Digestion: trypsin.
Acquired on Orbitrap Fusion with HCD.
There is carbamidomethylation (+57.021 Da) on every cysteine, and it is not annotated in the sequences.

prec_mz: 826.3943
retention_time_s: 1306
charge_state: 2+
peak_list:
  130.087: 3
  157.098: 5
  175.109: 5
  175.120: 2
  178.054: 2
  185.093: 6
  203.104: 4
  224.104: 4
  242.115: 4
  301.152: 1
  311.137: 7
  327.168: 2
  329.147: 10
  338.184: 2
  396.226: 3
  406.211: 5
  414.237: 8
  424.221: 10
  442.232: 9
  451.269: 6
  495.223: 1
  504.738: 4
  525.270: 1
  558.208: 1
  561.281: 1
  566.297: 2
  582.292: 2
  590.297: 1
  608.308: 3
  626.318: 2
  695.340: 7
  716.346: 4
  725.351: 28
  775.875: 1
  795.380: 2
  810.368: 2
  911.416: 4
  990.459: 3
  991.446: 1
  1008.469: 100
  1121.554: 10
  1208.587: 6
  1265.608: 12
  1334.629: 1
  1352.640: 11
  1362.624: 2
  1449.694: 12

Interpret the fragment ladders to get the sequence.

With a charge of 2+, the precursor at m/z 826.3943 amounts to 1650.774 Da as a neutral molecule.

Reading from the C-terminal end, the y series starts at water plus a proton (19.018):
y1 175.120: +156.102 = R
y2 338.184: +163.064 = Y
y3 451.269: +113.085 = L/I
y4 566.297: +115.028 = D
y5 695.340: +129.043 = E
y6 810.368: +115.028 = D
y7 911.416: +101.048 = T
y8 1008.469: +97.053 = P
y9 1121.554: +113.085 = L/I
y10 1208.587: +87.033 = S
y11 1265.608: +57.021 = G
y12 1352.640: +87.032 = S
y13 1449.694: +97.054 = P
Whole peptide (MH+) minus the last y ion: 202.09 = a gap that may be A + M, or T + T (this step gives no order)

These singly charged ions give only part of the sequence: <gap 202.09>PSGSLPTDEDLYR. Each L may be isoleucine.

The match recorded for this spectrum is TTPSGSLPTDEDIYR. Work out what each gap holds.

- TT: calculated 202.095, observed 202.09
Peptide mass: 1650.774 Da (calculated).

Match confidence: confident
Peak identities:
mz,ion
175.109,a2
175.120,y1
185.093,b2-H2O
203.104,b2
224.104,int PSG-H2O
242.115,int PSG
329.147,int PSGS
338.184,y2
442.232,int PSGSL
451.269,y3
504.738,y8++
558.208,int PTDED
561.281,y9++
566.297,y4
626.318,b7-H2O
695.340,y5
716.346,y13-H2O++
725.351,y13++
775.875,y14++
810.368,y6
911.416,y7
990.459,y8-H2O
991.446,y8-NH3
1008.469,y8
1121.554,y9
1208.587,y10
1265.608,y11
1334.629,y12-H2O
1352.640,y12
1449.694,y13